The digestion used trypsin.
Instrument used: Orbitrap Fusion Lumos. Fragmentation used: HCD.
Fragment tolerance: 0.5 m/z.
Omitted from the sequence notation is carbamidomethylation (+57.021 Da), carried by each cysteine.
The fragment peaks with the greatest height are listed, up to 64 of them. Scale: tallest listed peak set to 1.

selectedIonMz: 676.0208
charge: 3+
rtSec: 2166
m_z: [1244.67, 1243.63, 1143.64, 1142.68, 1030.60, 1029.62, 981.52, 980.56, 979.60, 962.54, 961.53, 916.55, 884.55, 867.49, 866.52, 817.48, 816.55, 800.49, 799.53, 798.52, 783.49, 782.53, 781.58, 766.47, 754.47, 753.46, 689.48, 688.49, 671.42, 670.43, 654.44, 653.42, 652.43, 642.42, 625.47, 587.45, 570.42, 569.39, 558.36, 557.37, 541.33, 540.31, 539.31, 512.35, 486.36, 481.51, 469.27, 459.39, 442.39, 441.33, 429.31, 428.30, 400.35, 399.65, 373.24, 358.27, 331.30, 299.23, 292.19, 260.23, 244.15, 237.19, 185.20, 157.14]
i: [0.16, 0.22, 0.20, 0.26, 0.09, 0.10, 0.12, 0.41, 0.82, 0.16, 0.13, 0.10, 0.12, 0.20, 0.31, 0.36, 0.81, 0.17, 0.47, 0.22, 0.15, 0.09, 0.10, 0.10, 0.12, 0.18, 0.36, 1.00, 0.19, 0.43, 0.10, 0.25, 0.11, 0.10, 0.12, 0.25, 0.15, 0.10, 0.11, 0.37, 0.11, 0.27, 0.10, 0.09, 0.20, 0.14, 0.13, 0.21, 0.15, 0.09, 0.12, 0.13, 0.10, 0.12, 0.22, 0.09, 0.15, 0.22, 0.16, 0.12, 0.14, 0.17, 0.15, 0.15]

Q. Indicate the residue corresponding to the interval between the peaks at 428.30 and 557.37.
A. Spacing 129.07 -> glutamate (E), residue mass 129.04.

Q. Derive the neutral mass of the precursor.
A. It comes to 2025.041 Da, via (m/z − 1.00728) × 3.

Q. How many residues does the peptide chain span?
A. A total of 17 residues.

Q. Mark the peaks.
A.
ion	m/z
y2 +LK	260.23
y3 +A	331.30
y4 +Q	459.39
y5 +Q	587.45
y6 +T	688.49
y7 +Q	816.55
y8 +Y	979.60
y9 +Y	1142.68
y10 +T	1243.63
b2 +LA	185.20
b3 +N	299.23
b4 +E	428.30
b5 +E	557.37
b7 +LL	783.49
b8 +T	884.55
y4-H2O	441.33
y4-NH3	442.39
y5-H2O	569.39
y5-NH3	570.42
y7-H2O	798.52
y8-NH3	962.54
y8-H2O^2	481.51
b5-H2O	539.31
b5-NH3	540.31
b6-H2O	652.43
b6-NH3	653.42
b7-NH3	766.47
b8-H2O	866.52
b9-H2O	1029.62
a4	400.35
a6	642.42
y7-NH3 or y13^2	799.53
b5-NH3+i	541.33
b5+i	558.36
b6-NH3+i	654.44
y6+i	689.48
y7+i	817.48
b8-H2O+i	867.49
y8+i	980.56
y9+i	1143.64
y10+i	1244.67

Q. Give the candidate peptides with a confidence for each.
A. LANEELLTYYQTQQALK
Est. probability: 99%

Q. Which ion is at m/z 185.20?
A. The peak at m/z 185.20 belongs to b2, i.e. the first 2 residues (LA), charge 1+.

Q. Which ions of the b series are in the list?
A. b2, b3, b4, b5, b7 and b8.